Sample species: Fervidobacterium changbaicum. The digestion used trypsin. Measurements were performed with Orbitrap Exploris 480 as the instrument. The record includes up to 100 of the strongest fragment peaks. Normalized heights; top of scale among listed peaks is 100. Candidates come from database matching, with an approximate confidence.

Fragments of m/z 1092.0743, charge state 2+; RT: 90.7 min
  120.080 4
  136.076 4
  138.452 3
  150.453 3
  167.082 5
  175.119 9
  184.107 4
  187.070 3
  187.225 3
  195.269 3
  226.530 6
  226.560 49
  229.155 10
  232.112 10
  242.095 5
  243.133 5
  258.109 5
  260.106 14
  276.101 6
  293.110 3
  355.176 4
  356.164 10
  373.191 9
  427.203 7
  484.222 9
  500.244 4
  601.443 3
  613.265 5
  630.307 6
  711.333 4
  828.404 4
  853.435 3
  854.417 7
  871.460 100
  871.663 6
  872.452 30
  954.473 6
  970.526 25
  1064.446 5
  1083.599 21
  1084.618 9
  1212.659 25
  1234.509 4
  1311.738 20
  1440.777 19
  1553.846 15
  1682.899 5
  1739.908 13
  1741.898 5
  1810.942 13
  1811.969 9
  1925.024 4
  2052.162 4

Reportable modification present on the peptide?
Negative.

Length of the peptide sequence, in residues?
Residues: 20.

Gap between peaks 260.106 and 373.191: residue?
A gap of 113.085 fits leucine or isoleucine (L/I), residue mass 113.084.

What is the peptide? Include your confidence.
QMIAGELEVELVPQGTLAER, probability 0.99

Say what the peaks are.
m/z 175.119: y1
m/z 871.460: y8
m/z 970.526: y9
m/z 1083.599: y10
m/z 1212.659: y11
m/z 1311.738: y12
m/z 1440.777: y13
m/z 1553.846: y14
m/z 1682.899: y15
m/z 1739.908: y16
m/z 1810.942: y17
m/z 260.106: b2
m/z 373.191: b3
m/z 242.095: b2-H2O
m/z 355.176: b3-H2O
m/z 356.164: b3-NH3
m/z 427.203: b4-NH3
m/z 484.222: b5-NH3
m/z 613.265: b6-NH3
m/z 854.417: b8-H2O
m/z 954.473: b9-NH3
m/z 232.112: a2
m/z 187.070: int. GE
m/z 243.133: int. EL
m/z 258.109: int. AGE